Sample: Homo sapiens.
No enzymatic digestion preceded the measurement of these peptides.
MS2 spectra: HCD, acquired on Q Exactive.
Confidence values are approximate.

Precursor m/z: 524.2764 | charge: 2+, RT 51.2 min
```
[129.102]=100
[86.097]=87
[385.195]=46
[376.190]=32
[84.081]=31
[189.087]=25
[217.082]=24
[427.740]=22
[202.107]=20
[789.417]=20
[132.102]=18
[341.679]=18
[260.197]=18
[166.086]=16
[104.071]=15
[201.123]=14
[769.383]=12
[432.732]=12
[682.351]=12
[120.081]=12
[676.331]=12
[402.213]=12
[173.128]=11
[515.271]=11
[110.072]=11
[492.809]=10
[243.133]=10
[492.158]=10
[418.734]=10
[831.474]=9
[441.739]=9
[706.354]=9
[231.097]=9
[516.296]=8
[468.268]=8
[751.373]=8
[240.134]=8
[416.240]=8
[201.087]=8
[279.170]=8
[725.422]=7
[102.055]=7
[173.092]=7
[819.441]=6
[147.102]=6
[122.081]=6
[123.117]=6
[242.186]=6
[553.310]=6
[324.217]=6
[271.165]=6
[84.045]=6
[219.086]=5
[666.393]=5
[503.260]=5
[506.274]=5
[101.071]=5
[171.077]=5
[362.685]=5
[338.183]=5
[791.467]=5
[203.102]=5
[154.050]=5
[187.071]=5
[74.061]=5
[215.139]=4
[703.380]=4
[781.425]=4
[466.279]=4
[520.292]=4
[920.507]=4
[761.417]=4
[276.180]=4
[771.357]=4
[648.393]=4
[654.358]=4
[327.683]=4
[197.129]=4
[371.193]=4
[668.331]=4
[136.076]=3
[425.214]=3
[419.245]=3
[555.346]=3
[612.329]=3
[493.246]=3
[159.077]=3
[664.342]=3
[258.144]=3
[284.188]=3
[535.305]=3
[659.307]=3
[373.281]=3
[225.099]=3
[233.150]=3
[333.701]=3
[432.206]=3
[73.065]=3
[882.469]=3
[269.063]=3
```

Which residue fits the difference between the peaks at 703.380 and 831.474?
The match is lysine (K): gap 128.094, residue mass 128.095.

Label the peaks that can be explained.
L/I immonium = 86.097, b7²⁺ = 385.195, b7-H2O²⁺ = 376.190, K-NH3 immonium = 84.081, a2 = 189.087, b2 = 217.082, b6²⁺ = 341.679, y1 = 166.086, b7 = 769.383, b8-H2O²⁺ = 432.732, b6 = 682.351, F immonium = 120.081, precursor-H2O²⁺ = 515.271, H immonium = 110.072, y7 = 831.474, b8²⁺ = 441.739, b7-H2O = 751.373, y7²⁺ = 416.240, y2 = 279.170, E immonium = 102.055, E-H2O immonium = 84.045, y4 = 503.260, int(SIH) = 338.183, y6 = 703.380, int(KSIH) = 466.279, a6 = 654.358, int(SIHS) = 425.214, b6-H2O = 664.342, b4 = 432.206, b8 = 882.469

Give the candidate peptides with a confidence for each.
#1 SEKSIHSIF	near certain